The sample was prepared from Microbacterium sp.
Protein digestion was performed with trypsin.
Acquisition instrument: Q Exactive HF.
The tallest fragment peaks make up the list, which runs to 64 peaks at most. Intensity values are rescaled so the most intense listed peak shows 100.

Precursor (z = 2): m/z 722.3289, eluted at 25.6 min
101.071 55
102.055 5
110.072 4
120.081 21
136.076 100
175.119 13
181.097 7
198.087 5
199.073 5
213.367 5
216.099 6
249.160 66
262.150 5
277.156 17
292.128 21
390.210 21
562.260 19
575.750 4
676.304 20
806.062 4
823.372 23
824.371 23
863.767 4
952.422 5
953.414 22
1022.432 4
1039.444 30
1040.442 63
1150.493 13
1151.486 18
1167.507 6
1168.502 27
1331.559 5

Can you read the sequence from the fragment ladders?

A neutral mass of 1442.643 Da follows from the precursor at m/z 722.3289 with charge 2+.

We read the y series from the C-terminus, starting from water plus a proton (19.018):
y1 175.119: +156.101 = R
y2 262.150: +87.031 = S
y3 390.210: +128.060 = Q
y5 562.260: +172.050 = a mass that would fit D + G
y6 676.304: +114.044 = N
y7 823.372: +147.068 = F
y8 952.422: +129.050 = E
y9 1039.444: +87.022 = S
y10 1167.507: +128.063 = Q
Taking the last y ion from MH+ leaves 276.14 = a mass that would fit L/I + Y

What the steps support is <gap 276.14>QSEFN<gap 172.050>QSR; they leave the rest open.

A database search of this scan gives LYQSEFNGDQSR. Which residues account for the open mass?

276.14 = LY (calculated 276.147)
172.050 = GD (calculated 172.048)
Peptide mass: 1442.643 Da (calculated).

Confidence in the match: confident
Fragment matches:
ion	m/z
y1	175.119
y2	262.150
y3	390.210
y5	562.260
y6	676.304
y7	823.372
y8	952.422
y9	1039.444
y10	1167.507
b2	277.156
a2	249.160
internal QS-H2O	198.087
internal QS	216.099
internal YQ	292.128
Imm-Q	101.071
Imm-E	102.055
Imm-F	120.081
Imm-Y	136.076
y7 iso1	824.371